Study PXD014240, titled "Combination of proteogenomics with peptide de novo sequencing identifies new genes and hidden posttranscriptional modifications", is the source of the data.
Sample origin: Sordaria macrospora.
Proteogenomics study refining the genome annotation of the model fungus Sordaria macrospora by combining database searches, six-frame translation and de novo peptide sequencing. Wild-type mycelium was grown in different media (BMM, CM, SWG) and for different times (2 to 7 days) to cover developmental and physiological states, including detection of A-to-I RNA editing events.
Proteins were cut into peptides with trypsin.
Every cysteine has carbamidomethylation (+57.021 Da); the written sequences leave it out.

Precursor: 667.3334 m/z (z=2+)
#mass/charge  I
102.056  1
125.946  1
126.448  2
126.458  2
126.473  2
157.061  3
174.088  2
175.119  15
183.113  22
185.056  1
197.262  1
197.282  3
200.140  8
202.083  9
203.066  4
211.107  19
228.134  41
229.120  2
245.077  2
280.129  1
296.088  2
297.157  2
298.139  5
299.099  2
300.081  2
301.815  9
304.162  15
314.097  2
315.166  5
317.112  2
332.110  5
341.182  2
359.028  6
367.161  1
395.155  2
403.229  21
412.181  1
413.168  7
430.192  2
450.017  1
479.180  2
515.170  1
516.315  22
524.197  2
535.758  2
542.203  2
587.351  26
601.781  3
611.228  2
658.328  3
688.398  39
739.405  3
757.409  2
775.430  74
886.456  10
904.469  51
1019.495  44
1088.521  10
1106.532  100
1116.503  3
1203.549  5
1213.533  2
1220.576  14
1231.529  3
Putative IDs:
- LNSDESTALVER: 0.99
Calculated mass: 1332.6521 Da
Matched intensity: 87%
Backbone bonds with an ion: 11 of 11
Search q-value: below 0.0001
Fragment ions: y10 at 1106.532; y7 at 775.430; y8 at 904.469; y9 at 1019.495; b2 at 228.134; y6 at 688.398; y5 at 587.351; y4 at 516.315; y3 at 403.229; b2-NH3 at 211.107; y1 at 175.119; y2 at 304.162; y11 at 1220.576; y8-H2O at 886.456; y10-H2O at 1088.521; int NS at 202.083; a2 at 200.140; b4-NH3 at 413.168; y11-NH3 at 1203.549; b3-NH3 at 298.139; int SDE at 332.110; b3 at 315.166; int SD at 203.066; y11-H2O 2+ at 601.781; precursor-H2O 2+ at 658.328; b5-NH3 at 542.203; int DE at 245.077; int NS-CO at 174.088; int SDE-H2O at 314.097; int VE at 229.120; b4 at 430.192; b3-H2O at 297.157; imm. E at 102.056; b4-H2O at 412.181; int SD-H2O at 185.056